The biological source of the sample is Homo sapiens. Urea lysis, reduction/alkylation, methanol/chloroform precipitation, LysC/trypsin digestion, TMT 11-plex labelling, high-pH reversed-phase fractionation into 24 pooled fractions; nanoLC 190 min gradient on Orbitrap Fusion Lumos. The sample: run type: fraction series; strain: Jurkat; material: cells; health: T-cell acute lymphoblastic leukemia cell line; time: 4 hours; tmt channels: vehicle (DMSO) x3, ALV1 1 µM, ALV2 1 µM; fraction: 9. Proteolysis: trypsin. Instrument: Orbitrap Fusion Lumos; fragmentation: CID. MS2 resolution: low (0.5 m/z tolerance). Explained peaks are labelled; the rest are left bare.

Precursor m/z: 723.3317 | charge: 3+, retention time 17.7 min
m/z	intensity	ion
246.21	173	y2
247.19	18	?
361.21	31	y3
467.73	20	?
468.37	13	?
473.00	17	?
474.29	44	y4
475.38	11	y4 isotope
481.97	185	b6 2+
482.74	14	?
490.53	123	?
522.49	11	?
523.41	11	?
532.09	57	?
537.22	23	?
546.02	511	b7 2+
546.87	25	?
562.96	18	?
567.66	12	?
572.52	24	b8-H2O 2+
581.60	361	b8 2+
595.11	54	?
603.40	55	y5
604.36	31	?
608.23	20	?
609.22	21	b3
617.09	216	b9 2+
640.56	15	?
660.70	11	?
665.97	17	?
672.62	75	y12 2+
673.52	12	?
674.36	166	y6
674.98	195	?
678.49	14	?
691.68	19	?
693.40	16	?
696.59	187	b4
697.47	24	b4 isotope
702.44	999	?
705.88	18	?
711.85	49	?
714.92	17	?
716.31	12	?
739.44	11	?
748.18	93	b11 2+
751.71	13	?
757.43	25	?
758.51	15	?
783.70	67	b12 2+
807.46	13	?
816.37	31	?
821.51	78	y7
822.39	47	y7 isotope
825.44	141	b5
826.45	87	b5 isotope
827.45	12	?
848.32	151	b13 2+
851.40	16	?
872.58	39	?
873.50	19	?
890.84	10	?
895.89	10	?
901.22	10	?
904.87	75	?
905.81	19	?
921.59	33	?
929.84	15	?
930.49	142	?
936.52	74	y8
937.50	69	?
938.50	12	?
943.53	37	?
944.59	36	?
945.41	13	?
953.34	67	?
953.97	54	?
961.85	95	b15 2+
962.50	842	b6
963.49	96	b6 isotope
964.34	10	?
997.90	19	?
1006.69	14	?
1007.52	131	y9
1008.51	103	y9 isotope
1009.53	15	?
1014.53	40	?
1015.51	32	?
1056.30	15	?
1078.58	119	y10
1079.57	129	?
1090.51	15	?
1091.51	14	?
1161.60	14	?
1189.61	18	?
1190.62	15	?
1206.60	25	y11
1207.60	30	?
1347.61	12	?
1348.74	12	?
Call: [TMT6plex]-EYSSEHQAADM[Oxidation]AEIDAR 0.99
PTMs: a TMT 6/10/11-plex tag on the N-terminus and oxidation on M11 | Calculated mass: 2166.9691 Da | Intensity explained: 58% | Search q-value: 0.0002 | Source protein: Centrosomal protein CCDC61 (CCDC61, Q9Y6R9) | Location: 481-497 | Observed mass: 2166.973 Da